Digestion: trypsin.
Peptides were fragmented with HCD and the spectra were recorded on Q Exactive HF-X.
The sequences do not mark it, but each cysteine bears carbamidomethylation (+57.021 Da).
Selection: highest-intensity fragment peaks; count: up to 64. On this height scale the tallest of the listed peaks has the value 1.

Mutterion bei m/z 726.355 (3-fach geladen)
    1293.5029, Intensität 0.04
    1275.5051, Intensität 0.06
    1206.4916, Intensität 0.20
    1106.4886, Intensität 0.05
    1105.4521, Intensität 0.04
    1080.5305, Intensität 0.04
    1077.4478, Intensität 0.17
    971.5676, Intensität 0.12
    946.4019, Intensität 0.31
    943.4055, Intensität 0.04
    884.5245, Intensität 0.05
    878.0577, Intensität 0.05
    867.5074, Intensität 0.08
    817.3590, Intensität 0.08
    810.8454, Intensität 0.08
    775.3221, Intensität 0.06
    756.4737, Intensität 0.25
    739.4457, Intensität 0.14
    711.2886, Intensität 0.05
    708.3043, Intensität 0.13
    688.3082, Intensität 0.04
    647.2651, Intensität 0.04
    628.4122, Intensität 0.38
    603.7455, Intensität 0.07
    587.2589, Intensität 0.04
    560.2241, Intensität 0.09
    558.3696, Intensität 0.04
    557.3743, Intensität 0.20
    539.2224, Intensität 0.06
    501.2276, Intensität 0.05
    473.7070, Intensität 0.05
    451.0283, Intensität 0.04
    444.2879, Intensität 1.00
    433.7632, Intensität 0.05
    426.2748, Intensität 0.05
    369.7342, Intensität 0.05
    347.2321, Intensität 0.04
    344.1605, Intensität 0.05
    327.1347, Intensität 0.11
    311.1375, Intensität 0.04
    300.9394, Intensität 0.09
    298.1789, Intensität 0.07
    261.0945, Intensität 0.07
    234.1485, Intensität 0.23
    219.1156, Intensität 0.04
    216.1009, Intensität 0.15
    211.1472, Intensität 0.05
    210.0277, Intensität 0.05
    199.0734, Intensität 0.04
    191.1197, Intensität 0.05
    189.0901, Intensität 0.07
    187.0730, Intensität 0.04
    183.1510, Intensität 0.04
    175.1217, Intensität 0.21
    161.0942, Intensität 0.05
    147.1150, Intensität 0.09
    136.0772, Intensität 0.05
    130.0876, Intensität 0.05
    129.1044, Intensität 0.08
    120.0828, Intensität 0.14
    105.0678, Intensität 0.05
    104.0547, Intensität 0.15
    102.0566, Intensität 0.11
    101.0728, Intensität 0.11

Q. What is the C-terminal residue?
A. K = lysine.

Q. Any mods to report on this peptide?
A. No modification to report.

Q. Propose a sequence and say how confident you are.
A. TSFNHTEEMESQQALPLSK - 99%

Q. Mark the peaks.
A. y1 (147.1150), y2 (234.1485), y3 (347.2321), y4 (444.2879), y5 (557.3743), y6 (628.4122), y7 (756.4737), y8 (884.5245), y9 (971.5676), b2 (189.0901), b5 (587.2589), b6 (688.3082), b7 (817.3590), b8 (946.4019), b8^2 (473.7070), b9 (1077.4478), b9^2 (539.2224), b10 (1206.4916), b10^2 (603.7455), b11^2 (647.2651), b12^2 (711.2886), b13^2 (775.3221), b14^2 (810.8454), y1-H2O (129.1044), y1-NH3 (130.0876), y4-H2O (426.2748), y7-NH3 (739.4457), y7-H2O^2 (369.7342), y8-NH3 (867.5074), y8-H2O^2 (433.7632), b11-H2O (1275.5051), a2 (161.0942), internal LP-CO (183.1510), internal LP (211.1472), internal SQ (216.1009), internal EM (261.0945), internal PLS (298.1789), internal SQQ (344.1605), immonium Q (101.0728), immonium E (102.0566), immonium M (104.0547), immonium F (120.0828)

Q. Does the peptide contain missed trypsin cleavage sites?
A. Zero missed sites.

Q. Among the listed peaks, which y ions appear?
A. y1, y2, y3, y4, y5, y6, y7, y8 and y9.

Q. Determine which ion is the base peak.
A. The annotation at m/z 444.2879 is y4, which stands for the last 4 residues (PLSK), charge 1+.

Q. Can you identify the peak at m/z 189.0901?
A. The ion observed at m/z 189.0901 is b2. It represents the first 2 residues (TS), charge 1+.